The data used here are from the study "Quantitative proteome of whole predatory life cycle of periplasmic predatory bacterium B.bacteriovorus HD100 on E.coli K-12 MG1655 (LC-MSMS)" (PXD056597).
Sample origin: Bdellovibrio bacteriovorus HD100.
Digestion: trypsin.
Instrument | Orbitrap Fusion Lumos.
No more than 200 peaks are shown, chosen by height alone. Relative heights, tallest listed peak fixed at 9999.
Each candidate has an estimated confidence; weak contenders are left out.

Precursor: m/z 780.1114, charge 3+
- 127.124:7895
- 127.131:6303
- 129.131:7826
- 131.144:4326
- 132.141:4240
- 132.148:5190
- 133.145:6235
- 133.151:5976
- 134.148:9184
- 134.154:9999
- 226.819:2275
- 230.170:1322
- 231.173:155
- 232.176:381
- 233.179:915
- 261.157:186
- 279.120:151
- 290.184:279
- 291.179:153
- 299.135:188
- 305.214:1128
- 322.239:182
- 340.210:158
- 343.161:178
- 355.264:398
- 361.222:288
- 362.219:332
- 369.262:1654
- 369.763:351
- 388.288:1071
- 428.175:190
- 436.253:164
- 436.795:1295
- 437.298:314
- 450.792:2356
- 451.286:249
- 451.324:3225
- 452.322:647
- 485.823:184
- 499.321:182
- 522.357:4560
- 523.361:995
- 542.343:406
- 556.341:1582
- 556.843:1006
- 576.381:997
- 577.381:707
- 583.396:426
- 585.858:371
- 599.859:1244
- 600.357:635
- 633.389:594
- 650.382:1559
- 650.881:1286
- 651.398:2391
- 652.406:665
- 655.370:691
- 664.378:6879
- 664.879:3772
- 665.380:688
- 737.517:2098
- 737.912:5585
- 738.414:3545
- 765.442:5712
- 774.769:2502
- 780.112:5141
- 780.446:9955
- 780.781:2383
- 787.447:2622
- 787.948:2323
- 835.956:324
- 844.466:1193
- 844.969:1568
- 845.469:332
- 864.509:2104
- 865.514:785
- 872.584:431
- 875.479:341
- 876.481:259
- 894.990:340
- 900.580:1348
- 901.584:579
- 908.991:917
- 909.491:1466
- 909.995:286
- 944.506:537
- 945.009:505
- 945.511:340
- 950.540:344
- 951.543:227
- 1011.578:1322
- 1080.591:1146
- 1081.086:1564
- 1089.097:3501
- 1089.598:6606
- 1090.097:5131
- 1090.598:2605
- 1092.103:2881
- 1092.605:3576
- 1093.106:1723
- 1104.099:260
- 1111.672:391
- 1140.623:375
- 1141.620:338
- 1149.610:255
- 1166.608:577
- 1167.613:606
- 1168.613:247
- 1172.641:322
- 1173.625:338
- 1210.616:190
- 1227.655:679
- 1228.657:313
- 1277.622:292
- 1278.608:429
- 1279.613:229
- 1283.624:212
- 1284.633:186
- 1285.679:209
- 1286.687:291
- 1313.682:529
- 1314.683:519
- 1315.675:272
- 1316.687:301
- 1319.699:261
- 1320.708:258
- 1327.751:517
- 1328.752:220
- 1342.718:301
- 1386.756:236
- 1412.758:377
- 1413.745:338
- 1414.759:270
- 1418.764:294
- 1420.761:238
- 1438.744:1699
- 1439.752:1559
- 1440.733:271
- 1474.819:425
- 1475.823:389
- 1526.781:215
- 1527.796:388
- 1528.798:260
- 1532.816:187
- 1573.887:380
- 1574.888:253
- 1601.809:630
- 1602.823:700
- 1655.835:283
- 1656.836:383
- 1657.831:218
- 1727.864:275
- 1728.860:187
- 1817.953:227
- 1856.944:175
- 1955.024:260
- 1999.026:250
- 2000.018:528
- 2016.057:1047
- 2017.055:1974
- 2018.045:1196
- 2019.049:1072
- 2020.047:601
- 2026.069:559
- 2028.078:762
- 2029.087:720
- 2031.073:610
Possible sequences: {"(+304.21)-K(+304.21)YPNSEFVNEAK(+304.21)": 0.99}
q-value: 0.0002 | Residues the ladder does not order: none
Fragment assignments:
  134.154 reporter
  780.446 precursor³⁺ 13C
  134.148 reporter
  127.124 reporter
  129.131 reporter
  664.378 b_6²⁺
  127.131 reporter
  133.145 reporter
  133.151 reporter
  765.442 y_4
  737.912 b_7²⁺
  132.148 reporter
  780.112 precursor³⁺
  522.357 y_2
  131.144 reporter
  132.141 reporter
  664.879 b_6²⁺ 13C
  738.414 b_7²⁺ 13C
  451.324 y_1
  787.447 b_8²⁺
  651.398 y_3
  780.781 precursor³⁺ 13C2
  450.792 b_2²⁺
  787.948 b_8²⁺ 13C
  864.509 y_5
  737.517 b_1
  1438.744 y_10
  369.262 b_1²⁺
  556.341 b_4²⁺
  844.969 b_9²⁺ 13C
  1439.752 y_10 13C
  909.491 b_10²⁺ 13C
  900.580 b_2
  1011.578 y_6
  599.859 b_5²⁺
  844.466 b_9²⁺
  305.214 intact tag
  556.843 b_4²⁺ 13C
  523.361 y_2 13C
  908.991 b_10²⁺
  865.514 y_5 13C
  1602.823 y_11 13C
  655.370 b_6-H2O²⁺
  665.380 b_6²⁺ 13C2
  1227.655 y_8
  652.406 y_3 13C
  600.357 b_5²⁺ 13C
  1601.809 y_11
  633.389 y_3-H2O
  901.584 b_2 13C
  944.506 b_11²⁺
  1327.751 b_6
  945.009 b_11²⁺ 13C
  872.584 a_2
  1474.819 b_7
  1111.672 b_4
  1475.823 b_7 13C
  1573.887 b_8
  1140.623 y_7
  369.763 b_1²⁺ 13C
  945.511 b_11²⁺ 13C2
  1141.620 y_7 13C
  845.469 b_9²⁺ 13C2
  835.956 b_9-NH3²⁺
  1228.657 y_8 13C
  909.995 b_10²⁺ 13C2
  1574.888 b_8 13C
  1328.752 b_6 13C
  428.175 internal-PNSE
  1210.616 y_8-NH3
  299.135 internal-PNS
  499.321 b_3²⁺
  343.161 internal-VNE